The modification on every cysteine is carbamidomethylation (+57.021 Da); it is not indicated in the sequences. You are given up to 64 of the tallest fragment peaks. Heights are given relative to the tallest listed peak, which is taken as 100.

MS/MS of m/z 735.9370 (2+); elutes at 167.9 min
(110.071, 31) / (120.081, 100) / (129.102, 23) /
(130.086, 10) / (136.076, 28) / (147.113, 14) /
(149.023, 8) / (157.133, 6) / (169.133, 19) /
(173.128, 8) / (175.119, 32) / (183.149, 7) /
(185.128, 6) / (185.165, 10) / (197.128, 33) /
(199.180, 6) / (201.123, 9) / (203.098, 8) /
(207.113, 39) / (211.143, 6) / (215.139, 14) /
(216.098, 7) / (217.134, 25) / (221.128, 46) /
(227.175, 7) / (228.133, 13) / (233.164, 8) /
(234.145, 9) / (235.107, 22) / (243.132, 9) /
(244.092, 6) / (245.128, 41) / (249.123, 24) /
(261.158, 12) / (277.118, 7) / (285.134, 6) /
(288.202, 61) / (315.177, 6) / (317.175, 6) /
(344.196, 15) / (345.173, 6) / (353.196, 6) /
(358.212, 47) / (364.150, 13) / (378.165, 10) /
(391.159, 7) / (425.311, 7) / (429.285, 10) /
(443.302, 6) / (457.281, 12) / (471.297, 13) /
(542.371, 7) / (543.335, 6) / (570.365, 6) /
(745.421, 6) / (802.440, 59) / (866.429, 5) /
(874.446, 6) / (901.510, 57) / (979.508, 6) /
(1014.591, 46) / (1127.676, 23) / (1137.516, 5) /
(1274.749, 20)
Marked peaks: 175.119 -> y_1 +R, 288.202 -> y_2 +L, 745.421 -> y_6, 802.440 -> y_7 +G, 901.510 -> y_8 +V, 1014.591 -> y_9 +L, 1127.676 -> y_10 +L, 1274.749 -> y_11 +F, 197.128 -> b_2 +VP, 344.196 -> b_3 +F, 457.281 -> b_4 +L, 570.365 -> b_5 +L, 169.133 -> a_2, 429.285 -> a_4, 542.371 -> a_5, 199.180 -> internal LL-CO, 217.134 -> internal PF-CO, 227.175 -> internal LL, 233.164 -> internal FL-CO, 245.128 -> internal PF, 261.158 -> internal FL, 358.212 -> internal PFL, 471.297 -> internal PFLL, 120.081 -> F immonium
Best candidate: VPFLLVGTQIDLR
Conf.: 0.99
Molecular formula: C69H115N17O18
Explained intensity: 59%
Bond coverage: 8 of 12
Residues whose order the peaks leave open: V1-P2, T8-D11

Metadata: The sample derives from Schistosoma mansoni. Recorded for this sample: material: male posterior third (back end); time: adult, 45 days after mouse infection; sex: male. Proteins were digested with trypsin.